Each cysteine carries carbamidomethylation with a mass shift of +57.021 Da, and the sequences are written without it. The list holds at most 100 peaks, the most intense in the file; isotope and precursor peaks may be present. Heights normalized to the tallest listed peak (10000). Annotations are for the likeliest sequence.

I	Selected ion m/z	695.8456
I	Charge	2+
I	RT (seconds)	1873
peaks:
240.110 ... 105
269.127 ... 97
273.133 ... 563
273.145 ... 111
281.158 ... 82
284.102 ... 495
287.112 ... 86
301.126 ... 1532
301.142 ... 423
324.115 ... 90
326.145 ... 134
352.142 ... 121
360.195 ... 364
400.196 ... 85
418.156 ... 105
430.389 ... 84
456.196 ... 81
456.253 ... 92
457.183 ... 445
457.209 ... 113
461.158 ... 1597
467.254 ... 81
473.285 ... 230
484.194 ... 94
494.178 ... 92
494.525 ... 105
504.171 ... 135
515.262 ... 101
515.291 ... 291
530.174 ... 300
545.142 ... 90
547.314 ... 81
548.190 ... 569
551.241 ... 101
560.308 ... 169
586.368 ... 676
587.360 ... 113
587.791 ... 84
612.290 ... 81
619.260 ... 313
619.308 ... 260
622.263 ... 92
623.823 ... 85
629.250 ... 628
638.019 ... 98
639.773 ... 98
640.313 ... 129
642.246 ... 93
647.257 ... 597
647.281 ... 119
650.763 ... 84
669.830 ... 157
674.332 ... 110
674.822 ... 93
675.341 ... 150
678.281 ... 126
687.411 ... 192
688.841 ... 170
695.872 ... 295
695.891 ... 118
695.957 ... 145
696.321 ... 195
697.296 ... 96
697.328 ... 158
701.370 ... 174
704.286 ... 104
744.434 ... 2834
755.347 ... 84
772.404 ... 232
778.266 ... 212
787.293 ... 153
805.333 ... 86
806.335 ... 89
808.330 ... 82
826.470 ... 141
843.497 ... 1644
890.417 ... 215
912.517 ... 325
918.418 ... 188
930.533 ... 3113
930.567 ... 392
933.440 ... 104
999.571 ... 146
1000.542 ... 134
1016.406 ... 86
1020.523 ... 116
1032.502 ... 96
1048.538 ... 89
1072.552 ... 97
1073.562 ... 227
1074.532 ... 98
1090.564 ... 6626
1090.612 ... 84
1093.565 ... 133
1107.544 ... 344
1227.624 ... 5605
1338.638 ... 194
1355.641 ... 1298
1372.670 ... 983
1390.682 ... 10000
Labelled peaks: 1390.682 prec | 1090.564 y_10 | 1227.624 y_11 | 930.533 y_9 | 744.434 y_7 | 843.497 y_8 | 461.158 b_3 | 301.126 b_2 | 586.368 y_5 | 629.250 b_5-H2O | 647.257 b_5 | 548.190 b_4 | 273.133 a_2 | 360.195 y_3 | 912.517 y_9-H2O | 619.260 a_5 | 530.174 b_4-H2O | 473.285 y_4 | 890.417 a_8 | 687.411 y_6 | 918.418 b_8 | 826.470 y_8-NH3 | 704.286 b_6 | 1072.552 y_10-H2O | 484.194 HCSV internal | 456.253 y_4-NH3 | 806.335 b_7 iso1 | 805.333 b_7
Call: YHCSVGTLIGQR [firm, 99%]
Modified residues: only the fixed ones | Chemical formula: C59H95N19O18S | Theoretical neutral mass: 1389.6823 Da | Mass error: -4.1 ppm | Share of listed intensity explained: 76% | Bond coverage: 9 of 11 | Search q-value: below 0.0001 | Source protein: Sushi domain-containing protein (A0A8D0ALH5) | Location: 152-163 | Measured neutral mass: 1389.677 Da | Order taken from the database: G10-R12

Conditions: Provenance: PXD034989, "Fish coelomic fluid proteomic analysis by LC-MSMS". Protease: trypsin. Acquisition instrument: timsTOF Pro.